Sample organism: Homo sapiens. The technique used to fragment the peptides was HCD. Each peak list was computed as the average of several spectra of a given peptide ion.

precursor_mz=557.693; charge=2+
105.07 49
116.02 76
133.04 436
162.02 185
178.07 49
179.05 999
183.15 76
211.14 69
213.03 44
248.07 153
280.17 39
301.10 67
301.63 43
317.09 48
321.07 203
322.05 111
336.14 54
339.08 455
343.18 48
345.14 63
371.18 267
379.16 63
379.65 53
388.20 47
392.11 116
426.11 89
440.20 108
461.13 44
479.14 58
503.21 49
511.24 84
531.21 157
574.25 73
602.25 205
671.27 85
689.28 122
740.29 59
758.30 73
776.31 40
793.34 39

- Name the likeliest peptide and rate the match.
  PLC[+57.0215]C[+57.0215]ASSC[+57.0215]C[+57.0215], 99%

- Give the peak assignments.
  {"133.04": "imm. C(cam)", "179.05": "y1", "183.15": "a2", "211.14": "b2", "248.07": "int. SC[+57.0215]", "321.07": "y2-18", "339.08": "y2", "343.18": "a3", "371.18": "b3", "392.11": "int. C[+57.0215]C[+57.0215]A", "426.11": "y3", "479.14": "int. C[+57.0215]C[+57.0215]AS", "503.21": "a4", "531.21": "b4", "574.25": "a5", "602.25": "b5", "671.27": "b6-18", "689.28": "b6", "758.30": "b7-18", "776.31": "b7"}

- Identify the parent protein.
  Keratin-associated protein 4-5 (KRTAP4-5, Q9BYR2), residues 173 to 181 (not unique: other genes encoding it, 5).

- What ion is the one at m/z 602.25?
  That's b5 at m/z 602.25, in other words the first 5 residues (PLCCA), charge 1+.